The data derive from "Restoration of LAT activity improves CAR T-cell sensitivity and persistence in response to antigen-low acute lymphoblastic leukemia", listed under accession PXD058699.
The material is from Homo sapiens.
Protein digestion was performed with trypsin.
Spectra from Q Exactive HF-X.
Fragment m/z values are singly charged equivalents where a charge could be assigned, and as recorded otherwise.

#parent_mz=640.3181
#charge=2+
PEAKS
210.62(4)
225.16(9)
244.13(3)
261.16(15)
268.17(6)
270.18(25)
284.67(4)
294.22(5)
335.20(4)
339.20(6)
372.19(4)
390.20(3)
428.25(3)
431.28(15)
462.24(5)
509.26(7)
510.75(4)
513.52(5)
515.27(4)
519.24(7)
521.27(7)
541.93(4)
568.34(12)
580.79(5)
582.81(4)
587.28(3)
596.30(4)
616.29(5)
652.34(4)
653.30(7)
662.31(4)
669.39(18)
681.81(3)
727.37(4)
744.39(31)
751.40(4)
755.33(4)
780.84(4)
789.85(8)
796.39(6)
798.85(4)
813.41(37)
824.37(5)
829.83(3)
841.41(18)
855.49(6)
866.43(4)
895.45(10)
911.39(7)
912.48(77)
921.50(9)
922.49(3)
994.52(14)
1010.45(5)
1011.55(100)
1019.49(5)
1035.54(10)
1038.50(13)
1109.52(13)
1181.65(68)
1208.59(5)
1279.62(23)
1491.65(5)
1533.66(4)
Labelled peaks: 261.16 [y2]; 390.20 [y3]; 519.24 [y4]; 744.39 [y6]; 911.39 [y7]; 1010.45 [y8]; 1109.52 [y9]; 1208.59 [y10]; 270.18 [b3]; 1019.49 [b9]; 244.13 [y2-NH3]; 372.19 [y3-H2O]; 813.41 [y7-H3PO4]; 912.48 [y8-H3PO4]; 1011.55 [y9-H3PO4]; 921.50 [b9-H3PO4]; 1035.54 [b10-H3PO4]; 1279.62 [parent]
Suggested sequence: AVVVS(+79.97)PKEENK
Probability correct: 0.99
Competing matches: none
Modifications: phosphorylation on S5; Chemical formula: C52H91N14O21P; Calculated monoisotopic mass: 1278.6221 Da; Precursor error: -0.3 ppm; Backbone bonds with an ion: 8 of 10; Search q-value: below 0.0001; Protein match: Cyclin-K (CCNK, O75909); Observed mass: 1278.622 Da